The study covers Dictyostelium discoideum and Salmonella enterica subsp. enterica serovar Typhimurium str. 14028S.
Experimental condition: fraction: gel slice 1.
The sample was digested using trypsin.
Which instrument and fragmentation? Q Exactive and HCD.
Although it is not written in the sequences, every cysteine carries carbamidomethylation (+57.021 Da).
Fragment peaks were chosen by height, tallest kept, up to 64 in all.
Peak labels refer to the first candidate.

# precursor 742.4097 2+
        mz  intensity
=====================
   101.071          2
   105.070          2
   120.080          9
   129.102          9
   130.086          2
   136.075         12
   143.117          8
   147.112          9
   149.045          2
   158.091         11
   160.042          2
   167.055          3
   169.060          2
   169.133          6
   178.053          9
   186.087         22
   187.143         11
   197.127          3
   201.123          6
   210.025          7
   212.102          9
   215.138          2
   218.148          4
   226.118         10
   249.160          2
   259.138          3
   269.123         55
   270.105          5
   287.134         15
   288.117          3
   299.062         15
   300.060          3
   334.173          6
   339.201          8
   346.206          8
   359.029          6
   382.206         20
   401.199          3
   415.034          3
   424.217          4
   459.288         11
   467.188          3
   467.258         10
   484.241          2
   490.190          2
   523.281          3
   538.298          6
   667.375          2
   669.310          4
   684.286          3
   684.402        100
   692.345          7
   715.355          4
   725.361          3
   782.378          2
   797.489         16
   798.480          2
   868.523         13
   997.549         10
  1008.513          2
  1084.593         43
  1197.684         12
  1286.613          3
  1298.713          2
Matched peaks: [(147.112, "y1 +K"), (218.148, "y2 +A"), (346.206, "y3 +Q"), (459.288, "y4 +L"), (684.402, "y6 +PQ"), (797.489, "y7 +I"), (868.523, "y8 +A"), (1084.593, "y10 +SE"), (1197.684, "y11 +I"), (1298.713, "y12 +T"), (186.087, "b2 +NA"), (287.134, "b3 +T"), (129.102, "y1-H2O"), (130.086, "y1-NH3"), (201.123, "y2-NH3"), (667.375, "y6-NH3"), (169.060, "b2-NH3"), (269.123, "b3-H2O"), (270.105, "b3-NH3"), (382.206, "b4-H2O"), (669.310, "b7-H2O"), (158.091, "a2"), (259.138, "a3"), (187.143, "int(TI-CO)"), (197.127, "int(TI-H2O)"), (215.138, "int(TI)"), (226.118, "int(PQ)"), (288.117, "int(SEA)"), (339.201, "int(IPQ)"), (401.199, "int(ISEA)"), (467.258, "int(PQLQ)"), (538.298, "int(PQLQA)"), (101.071, "immonium Q")]
Best match: NATISEAIPQLQAK (99%)
Chemical formula: C64H110N18O22 | Precursor mass error: +0.4 ppm | Matched intensity: 74% | Backbone bonds with an ion: 10 of 13 | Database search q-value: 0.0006 | Source protein: Dynein heavy chain, cytoplasmic (dhcA, P34036) | Order not shown by the fragments: N1-A2, S5-E6, P9-Q10